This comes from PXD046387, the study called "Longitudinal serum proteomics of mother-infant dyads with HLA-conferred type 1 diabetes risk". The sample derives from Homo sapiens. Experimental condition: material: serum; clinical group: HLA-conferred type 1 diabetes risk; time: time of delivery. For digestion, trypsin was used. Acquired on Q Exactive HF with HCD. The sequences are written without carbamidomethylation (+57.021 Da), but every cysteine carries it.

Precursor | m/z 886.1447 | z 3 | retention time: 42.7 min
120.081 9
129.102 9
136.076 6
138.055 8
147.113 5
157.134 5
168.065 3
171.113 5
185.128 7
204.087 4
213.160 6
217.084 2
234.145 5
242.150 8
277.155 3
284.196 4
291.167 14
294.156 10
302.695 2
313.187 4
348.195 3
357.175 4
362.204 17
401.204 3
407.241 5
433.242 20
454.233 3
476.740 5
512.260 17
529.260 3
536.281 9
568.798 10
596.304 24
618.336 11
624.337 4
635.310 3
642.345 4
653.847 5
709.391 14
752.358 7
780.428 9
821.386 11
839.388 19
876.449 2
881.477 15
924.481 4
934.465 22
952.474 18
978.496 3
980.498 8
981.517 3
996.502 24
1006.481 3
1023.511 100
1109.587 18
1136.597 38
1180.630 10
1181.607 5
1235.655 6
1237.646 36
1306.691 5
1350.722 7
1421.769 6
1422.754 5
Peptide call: (+43.01)-LHLETDSLALVALGALDTALYAAGSK (90%)
Mods: carbamylation on the N-terminus | Molecular formula: C118H194N30O39 | Precursor mass error: +0.1 ppm | Explained intensity: 90% | Measured neutral mass: 2655.412 Da
Peak labels:
- y1, 147.113
- y2, 234.145
- y3, 291.167
- y4, 362.204
- y5, 433.242
- y6, 596.304
- y7, 709.391
- y8, 780.428
- y9, 881.477
- y10, 996.502
- y11, 1109.587
- y12, 1180.630
- y13, 1237.646
- y14, 1350.722
- y15, 1421.769
- b2, 294.156
- b3, 407.241
- b4, 536.281
- b6, 752.358
- b7, 839.388
- b8, 952.474
- b8++, 476.740
- b9, 1023.511
- b9++, 512.260
- b10, 1136.597
- b10++, 568.798
- b11, 1235.655
- b11++, 618.336
- b12, 1306.691
- b12++, 653.847
- y10-H2O, 978.496
- b7-H2O, 821.386
- b8-H2O, 934.465
- a1, 129.102
- a8, 924.481
- int(LA-CO), 157.134
- int(VA), 171.113
- int(LA), 185.128
- int(LV), 213.160
- int(TD), 217.084
- int(ALG), 242.150
- int(LY), 277.155
- int(ALV), 284.196
- int(ALGA), 313.187
- int(ALY), 348.195
- int(GALD), 357.175
- int(ALDT), 401.204
- imm(Y), 136.076